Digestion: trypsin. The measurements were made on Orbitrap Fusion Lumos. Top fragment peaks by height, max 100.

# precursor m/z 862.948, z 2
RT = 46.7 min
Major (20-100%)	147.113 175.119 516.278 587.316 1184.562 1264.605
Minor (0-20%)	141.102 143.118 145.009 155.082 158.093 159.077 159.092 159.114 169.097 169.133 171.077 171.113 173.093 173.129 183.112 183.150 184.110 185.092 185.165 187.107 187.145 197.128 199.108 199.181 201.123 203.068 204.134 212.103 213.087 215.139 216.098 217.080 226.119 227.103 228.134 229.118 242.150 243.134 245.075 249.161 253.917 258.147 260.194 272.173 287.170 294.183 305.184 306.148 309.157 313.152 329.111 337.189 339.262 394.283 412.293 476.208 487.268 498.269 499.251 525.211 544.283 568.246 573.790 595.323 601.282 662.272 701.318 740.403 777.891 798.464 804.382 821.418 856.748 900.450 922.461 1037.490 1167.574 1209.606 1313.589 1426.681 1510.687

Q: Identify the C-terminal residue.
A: K (lysine).

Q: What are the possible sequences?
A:
  GLKLEFDTSFAPNTGK	99%

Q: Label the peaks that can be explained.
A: y1 at 147.113; y2 at 204.134; y3 at 305.184; y5 at 516.278; y6 at 587.316; y8 at 821.418; y9 at 922.461; y10 at 1037.490; y11 at 1184.562; y12 at 1313.589; y13 at 1426.681; y14²⁺ at 777.891; b2 at 171.113; b4 at 412.293; b11 at 1209.606; y2-NH3 at 187.107; y3-H2O at 287.170; y5-H2O at 498.269; y5-NH3 at 499.251; y8-NH3 at 804.382; b4-H2O at 394.283; a2 at 143.118; int AP-CO at 141.102; int TG at 159.077; int AP at 169.097; int PN-CO at 184.110; int PN at 212.103; int LE-CO at 215.139; int NT at 216.098; int DT at 217.080; int LE at 243.134; int SFA at 306.148; int PNT at 313.152

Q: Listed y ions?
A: y1, y2, y3, y5, y6, y8, y9, y10, y11, y12, y13 and y14.